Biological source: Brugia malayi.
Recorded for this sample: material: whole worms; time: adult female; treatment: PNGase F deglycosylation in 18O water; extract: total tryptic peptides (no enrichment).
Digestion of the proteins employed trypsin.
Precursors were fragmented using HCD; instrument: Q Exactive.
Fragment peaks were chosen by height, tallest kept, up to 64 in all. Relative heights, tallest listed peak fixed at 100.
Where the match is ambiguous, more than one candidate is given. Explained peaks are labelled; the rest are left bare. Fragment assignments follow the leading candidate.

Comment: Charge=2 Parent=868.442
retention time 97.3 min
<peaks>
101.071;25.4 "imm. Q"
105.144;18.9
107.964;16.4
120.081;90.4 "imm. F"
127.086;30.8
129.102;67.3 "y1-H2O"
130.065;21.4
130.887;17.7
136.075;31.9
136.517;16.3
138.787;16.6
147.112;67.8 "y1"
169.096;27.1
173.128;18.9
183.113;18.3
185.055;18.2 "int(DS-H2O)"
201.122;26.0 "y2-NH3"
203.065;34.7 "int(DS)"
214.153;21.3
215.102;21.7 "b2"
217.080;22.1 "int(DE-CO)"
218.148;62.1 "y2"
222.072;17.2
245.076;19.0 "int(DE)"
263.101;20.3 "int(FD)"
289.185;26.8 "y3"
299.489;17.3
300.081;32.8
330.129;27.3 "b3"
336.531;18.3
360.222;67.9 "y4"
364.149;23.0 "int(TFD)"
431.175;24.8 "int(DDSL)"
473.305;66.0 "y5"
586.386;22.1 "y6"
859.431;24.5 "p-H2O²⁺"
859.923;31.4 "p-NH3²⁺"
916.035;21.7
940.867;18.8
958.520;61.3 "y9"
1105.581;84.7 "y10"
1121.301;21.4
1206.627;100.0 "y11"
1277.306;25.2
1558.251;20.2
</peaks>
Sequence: VDDSLTFDEQILAAAK
Confidence in the match: almost certain
Other possibilities: none
Mods: none; Elemental formula: C76H122N18O28; Theoretical neutral mass: 1734.8676 Da; Intensity explained: 70%; Bond coverage: 11 of 15; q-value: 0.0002